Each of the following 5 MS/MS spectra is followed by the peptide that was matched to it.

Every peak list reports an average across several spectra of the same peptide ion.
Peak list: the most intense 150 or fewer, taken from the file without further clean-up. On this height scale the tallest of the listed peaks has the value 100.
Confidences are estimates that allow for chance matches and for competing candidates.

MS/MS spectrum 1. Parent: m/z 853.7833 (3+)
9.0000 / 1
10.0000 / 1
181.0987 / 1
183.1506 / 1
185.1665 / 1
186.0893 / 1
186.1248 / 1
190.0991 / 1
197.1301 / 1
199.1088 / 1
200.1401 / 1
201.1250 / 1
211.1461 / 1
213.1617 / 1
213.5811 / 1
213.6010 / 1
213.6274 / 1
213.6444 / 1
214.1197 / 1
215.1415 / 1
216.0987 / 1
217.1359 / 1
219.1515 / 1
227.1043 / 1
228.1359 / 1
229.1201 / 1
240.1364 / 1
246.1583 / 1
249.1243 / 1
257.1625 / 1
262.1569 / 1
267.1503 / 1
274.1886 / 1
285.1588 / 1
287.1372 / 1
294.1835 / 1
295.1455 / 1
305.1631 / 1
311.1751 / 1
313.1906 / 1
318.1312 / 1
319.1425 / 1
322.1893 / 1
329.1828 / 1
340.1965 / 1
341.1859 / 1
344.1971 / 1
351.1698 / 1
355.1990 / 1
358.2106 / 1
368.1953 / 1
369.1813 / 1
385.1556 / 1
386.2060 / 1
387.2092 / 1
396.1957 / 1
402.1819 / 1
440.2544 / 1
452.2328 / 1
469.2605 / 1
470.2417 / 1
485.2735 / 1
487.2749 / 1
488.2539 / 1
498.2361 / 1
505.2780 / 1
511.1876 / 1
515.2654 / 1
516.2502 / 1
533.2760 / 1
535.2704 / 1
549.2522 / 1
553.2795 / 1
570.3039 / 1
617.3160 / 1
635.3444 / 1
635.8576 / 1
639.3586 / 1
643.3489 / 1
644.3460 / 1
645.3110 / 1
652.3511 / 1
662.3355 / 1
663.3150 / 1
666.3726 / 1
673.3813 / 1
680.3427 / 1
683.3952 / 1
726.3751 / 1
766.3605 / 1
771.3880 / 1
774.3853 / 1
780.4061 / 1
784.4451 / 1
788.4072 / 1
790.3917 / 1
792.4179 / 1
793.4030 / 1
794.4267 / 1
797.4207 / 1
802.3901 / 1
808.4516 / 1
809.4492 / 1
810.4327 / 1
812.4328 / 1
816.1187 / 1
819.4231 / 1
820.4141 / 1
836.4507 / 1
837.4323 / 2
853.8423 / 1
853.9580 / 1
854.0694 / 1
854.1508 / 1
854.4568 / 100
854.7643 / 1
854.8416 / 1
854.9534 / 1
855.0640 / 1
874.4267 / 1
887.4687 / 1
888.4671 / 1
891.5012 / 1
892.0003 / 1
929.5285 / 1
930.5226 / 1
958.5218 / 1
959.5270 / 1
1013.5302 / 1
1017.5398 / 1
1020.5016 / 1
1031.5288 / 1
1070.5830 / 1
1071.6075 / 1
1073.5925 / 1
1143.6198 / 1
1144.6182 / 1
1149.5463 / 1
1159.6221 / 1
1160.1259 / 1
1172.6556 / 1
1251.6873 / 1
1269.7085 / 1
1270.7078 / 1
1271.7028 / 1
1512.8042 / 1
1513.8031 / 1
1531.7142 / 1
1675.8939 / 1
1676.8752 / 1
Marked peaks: 322.19 is y2 +FR; 673.38 is y5 +THI; 788.41 is y6 +D; 887.47 is y7 +V; 958.52 is y8 +A; 1071.61 is y9 +I; 1172.66 is y10 +T; 1269.71 is y11 +P; 635.34 is y11++; 1512.80 is y13 +GW; 1675.89 is y14 +Y; 287.14 is b3 +TAN; 386.21 is b4 +V; 485.27 is b5 +V; 305.16 is y2-NH3; 771.39 is y6-NH3; 1251.69 is y11-H2O; 368.20 is b4-H2O; 369.18 is b4-NH3; 358.21 is a4; 285.16 is internal ANV; 311.18 is internal LNT-H2O; 313.19 is internal NVV; 329.18 is internal LNT; 387.21 is b4 iso1; 888.47 is y7 iso1; 959.53 is y8 iso1; 1270.71 is y11 iso1; 1271.70 is y11 iso2; 1513.80 is y13 iso1; 1676.88 is y14 iso1
Suggested sequence: TANVVLNTAYGWPTIAVDTHIFR, probability 0.99
PTMs: none

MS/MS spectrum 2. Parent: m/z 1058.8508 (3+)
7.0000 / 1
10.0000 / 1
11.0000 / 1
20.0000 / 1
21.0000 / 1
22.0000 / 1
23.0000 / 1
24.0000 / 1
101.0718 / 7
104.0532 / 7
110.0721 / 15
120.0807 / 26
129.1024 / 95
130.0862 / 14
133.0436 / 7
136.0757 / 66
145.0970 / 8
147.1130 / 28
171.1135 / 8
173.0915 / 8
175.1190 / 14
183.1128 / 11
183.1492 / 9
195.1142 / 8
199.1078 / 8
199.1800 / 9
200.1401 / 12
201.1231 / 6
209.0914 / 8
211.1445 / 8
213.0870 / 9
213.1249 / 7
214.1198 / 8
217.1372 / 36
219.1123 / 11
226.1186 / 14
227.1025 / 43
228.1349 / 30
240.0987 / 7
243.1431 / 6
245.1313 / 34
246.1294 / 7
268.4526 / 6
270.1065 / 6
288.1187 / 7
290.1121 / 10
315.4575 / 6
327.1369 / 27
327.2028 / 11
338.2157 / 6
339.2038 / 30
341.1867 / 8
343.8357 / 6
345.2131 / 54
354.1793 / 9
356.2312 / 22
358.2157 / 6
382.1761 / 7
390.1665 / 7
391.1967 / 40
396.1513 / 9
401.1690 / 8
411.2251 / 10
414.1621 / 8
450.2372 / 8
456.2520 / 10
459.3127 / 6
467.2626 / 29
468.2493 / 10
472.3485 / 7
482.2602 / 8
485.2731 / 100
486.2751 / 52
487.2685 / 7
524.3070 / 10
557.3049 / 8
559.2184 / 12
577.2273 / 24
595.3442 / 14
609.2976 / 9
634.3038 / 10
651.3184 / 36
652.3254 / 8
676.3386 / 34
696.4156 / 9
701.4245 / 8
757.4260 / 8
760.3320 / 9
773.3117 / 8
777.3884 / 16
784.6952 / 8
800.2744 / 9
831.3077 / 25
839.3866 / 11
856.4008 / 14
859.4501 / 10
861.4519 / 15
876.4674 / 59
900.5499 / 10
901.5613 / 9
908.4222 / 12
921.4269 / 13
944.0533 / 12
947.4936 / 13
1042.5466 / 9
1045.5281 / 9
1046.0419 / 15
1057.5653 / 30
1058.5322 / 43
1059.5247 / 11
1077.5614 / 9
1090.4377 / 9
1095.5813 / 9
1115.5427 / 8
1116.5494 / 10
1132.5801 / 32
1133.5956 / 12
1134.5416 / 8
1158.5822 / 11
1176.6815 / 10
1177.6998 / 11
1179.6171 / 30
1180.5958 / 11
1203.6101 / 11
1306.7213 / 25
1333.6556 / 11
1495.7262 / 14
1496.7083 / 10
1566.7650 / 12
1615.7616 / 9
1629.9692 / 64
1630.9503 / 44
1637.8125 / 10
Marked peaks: 327.14 is y3 +HGN; 651.32 is y6 +PNI; 876.47 is y8 +PK; 947.49 is y9 +A; 1132.58 is y11 +GQ; 1203.61 is y12 +A; 1495.73 is y14 +YE; 1566.77 is y15 +A; 1637.81 is y16 +A; 1045.53 is y20++; 173.09 is b2 +TA; 288.12 is b3 +D; 634.30 is y6-NH3; 859.45 is y8-NH3; 1115.54 is y11-NH3; 270.11 is b3-H2O; 414.16 is b5-H2O; 577.23 is b6-H2O; 145.10 is a2; 354.18 is internal GQAP; 390.17 is internal YPE; 524.31 is internal PELLA; 595.34 is internal PELLAA; 101.07 is immonium Q; 110.07 is immonium H; 136.08 is immonium Y; 652.33 is y6 iso1; 1046.04 is y20++ iso1; 1116.55 is y11-NH3 iso1; 1133.60 is y11 iso1; 1496.71 is y14 iso1
Suggested sequence: TADGSYVN(+0.98)LYPELLAAYEAGQAPKPNIHGN, probability 0.90
PTMs: deamidation on N8
Source protein: Alpha-galactosidase (melA, P06720)
Organism: Escherichia coli

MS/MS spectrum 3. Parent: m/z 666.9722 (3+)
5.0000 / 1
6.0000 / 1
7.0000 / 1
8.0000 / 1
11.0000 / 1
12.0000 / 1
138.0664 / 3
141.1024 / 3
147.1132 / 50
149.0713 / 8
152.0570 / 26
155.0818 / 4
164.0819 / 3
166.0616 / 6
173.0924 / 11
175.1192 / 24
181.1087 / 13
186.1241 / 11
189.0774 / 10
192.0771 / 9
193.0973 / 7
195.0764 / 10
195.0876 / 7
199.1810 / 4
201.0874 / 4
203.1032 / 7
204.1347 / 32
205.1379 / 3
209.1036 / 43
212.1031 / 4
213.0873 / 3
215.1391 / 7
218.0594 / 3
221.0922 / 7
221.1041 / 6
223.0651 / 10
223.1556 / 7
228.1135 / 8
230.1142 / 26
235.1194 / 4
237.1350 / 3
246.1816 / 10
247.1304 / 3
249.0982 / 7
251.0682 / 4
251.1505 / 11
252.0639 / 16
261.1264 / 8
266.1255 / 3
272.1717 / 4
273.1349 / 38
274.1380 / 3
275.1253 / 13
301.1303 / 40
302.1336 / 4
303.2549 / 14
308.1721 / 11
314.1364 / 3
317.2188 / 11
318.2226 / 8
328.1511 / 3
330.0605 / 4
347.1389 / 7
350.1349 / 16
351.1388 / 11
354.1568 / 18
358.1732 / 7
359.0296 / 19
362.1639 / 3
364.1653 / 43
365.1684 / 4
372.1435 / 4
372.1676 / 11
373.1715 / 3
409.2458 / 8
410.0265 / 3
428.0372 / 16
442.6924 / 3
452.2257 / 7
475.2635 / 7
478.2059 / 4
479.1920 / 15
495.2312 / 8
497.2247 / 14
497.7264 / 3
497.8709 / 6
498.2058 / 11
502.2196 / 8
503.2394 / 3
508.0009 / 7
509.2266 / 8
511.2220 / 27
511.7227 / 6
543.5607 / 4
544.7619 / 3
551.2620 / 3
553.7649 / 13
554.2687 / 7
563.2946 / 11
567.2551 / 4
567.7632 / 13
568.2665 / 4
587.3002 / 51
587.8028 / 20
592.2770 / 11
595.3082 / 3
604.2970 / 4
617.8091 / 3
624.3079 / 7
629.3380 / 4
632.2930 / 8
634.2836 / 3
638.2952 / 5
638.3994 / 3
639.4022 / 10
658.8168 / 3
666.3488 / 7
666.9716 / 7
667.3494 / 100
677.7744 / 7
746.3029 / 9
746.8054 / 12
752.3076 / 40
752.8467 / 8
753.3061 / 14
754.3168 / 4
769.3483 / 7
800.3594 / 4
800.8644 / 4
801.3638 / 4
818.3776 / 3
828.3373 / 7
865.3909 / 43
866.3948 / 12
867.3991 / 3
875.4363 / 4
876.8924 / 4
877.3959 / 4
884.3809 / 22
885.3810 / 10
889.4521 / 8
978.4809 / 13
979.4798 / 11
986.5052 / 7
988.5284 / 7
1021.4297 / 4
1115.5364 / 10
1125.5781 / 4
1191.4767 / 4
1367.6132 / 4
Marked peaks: 147.11 is y1 +K; 204.13 is y2 +G; 364.17 is y3 +C(+57.02); 479.19 is y4 +D; 592.28 is y5 +L; 752.31 is y6 +C(+57.02); 865.39 is y7 +I; 978.48 is y8 +L; 1115.54 is y9 +H; 1367.61 is y11 +HD; 752.85 is y12++ +H; 230.11 is b2 +TQ; 358.17 is b3 +Q; 495.23 is b4 +H; 632.29 is b5 +H; 769.35 is b6 +H; 884.38 is b7 +D; 442.69 is b7++; 1021.43 is b8 +H; 511.22 is b8++; 567.76 is b9++ +L; 624.31 is b10++ +I; 818.38 is b13++ +C(+57.02)LD; 186.12 is y2-H2O; 347.14 is y3-NH3; 876.89 is y14-NH3++; 212.10 is b2-H2O; 213.09 is b2-NH3; 478.21 is b4-NH3; 502.22 is b8-H2O++; 604.30 is a5; 666.97 is precursor+++; 503.24 is internal HDHL; 205.14 is y2 iso1; 365.17 is y3 iso1; 511.72 is b8++ iso1; 568.27 is b9++ iso1; 753.31 is y6 iso1; 754.32 is y6 iso2; 866.39 is y7 iso1; 867.40 is y7 iso2; 877.40 is y14-NH3++ iso1; 885.38 is b7 iso1; 979.48 is y8 iso1
Suggested sequence: TQQHHHDHLIC(+57.02)LDC(+57.02)GK, probability 0.99
PTMs: carbamidomethylation on C11 and carbamidomethylation on C14
Source protein: Ferric uptake regulation protein (fur, P0A9A9)
Organism: Escherichia coli

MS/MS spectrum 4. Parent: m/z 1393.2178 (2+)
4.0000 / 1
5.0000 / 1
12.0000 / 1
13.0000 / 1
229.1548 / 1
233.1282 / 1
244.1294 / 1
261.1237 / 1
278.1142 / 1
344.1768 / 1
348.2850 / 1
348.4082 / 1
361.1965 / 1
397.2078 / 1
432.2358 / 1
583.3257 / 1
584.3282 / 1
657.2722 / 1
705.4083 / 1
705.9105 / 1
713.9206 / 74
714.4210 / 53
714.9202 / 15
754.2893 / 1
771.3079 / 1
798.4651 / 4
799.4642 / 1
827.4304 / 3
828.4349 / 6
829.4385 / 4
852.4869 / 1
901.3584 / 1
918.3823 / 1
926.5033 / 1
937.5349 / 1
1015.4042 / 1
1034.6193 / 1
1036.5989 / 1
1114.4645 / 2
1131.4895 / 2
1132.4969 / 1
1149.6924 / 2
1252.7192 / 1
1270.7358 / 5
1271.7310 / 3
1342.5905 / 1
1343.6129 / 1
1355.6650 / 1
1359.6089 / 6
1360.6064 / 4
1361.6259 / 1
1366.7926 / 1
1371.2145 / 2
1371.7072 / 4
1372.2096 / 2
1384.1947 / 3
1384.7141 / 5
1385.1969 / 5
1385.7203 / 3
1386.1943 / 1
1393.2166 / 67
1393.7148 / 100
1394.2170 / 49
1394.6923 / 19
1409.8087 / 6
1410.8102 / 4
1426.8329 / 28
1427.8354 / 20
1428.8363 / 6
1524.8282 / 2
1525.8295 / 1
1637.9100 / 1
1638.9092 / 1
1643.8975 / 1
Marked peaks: 361.20 is y2 +WR; 432.24 is y3 +A; 798.47 is y7; 1426.83 is y12; 713.92 is y12++; 657.27 is b5; 771.31 is b6 +N; 918.38 is b7 +F; 1131.49 is b9 +NV; 1359.61 is b11 +LD; 344.18 is y2-NH3; 937.53 is y8-NH3; 1036.60 is y9-NH3; 1149.69 is y10-NH3; 1409.81 is y12-NH3; 705.41 is y12-NH3++; 1524.83 is y13-NH3; 1637.91 is y14-NH3; 754.29 is b6-NH3; 901.36 is b7-NH3; 1015.40 is b8-NH3; 1114.46 is b9-NH3; 1342.59 is b11-NH3; 1384.19 is precursor-H2O++; 1384.71 is precursor-NH3++; 1393.22 is precursor++; 233.13 is internal PY-CO; 261.12 is internal PY; 278.11 is internal YN; 705.91 is y12-NH3++ iso1; 714.42 is y12++ iso1; 714.92 is y12++ iso2; 799.46 is y7 iso1; 1132.50 is b9 iso1; 1343.61 is b11-NH3 iso1; 1360.61 is b11 iso1; 1361.63 is b11 iso2; 1385.20 is precursor-NH3++ iso1; 1385.72 is precursor-NH3++ iso2; 1393.71 is precursor++ iso1; 1394.22 is precursor++ iso2; 1410.81 is y12-NH3 iso1; 1427.84 is y12 iso1; 1428.84 is y12 iso2; 1525.83 is y13-NH3 iso1; 1638.91 is y14-NH3 iso1
Suggested sequence: TMYNFNFNVLDPYIVRPVAVAWR, probability 0.90
PTMs: none
Source protein: Intermembrane phospholipid transport system lipoprotein MlaA (mlaA, P76506)
Organism: Escherichia coli

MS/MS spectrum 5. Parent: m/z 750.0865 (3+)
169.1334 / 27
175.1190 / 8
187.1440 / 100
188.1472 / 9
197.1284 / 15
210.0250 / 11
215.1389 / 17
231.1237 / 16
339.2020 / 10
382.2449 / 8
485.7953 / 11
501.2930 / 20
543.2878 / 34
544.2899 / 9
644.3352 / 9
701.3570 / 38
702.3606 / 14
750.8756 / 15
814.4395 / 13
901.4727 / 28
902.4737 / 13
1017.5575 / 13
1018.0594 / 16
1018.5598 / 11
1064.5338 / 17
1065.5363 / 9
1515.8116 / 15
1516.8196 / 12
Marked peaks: 543.29 is y5; 644.34 is y6 +T; 701.36 is y7 +G; 814.44 is y8 +L; 901.47 is y9 +S; 1064.53 is y10 +Y; 1515.81 is y14; 1017.56 is y19++; 215.14 is b2 +TL; 197.13 is b2-H2O; 187.14 is a2; 339.20 is internal PLQ; 382.24 is internal PVGK; 188.15 is a2 iso1; 544.29 is y5 iso1; 702.36 is y7 iso1; 902.47 is y9 iso1; 1018.06 is y19++ iso1; 1018.56 is y19++ iso2; 1065.54 is y10 iso1; 1516.82 is y14 iso1
Suggested sequence: TLPVGKHPLQLYSLGTPNGQK, probability 0.90
PTMs: none
Source protein: Disulfide-bond oxidoreductase YghU (yghU, Q46845)
Organism: Escherichia coli

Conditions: organism=Escherichia coli. Peptide fragmentation: HCD.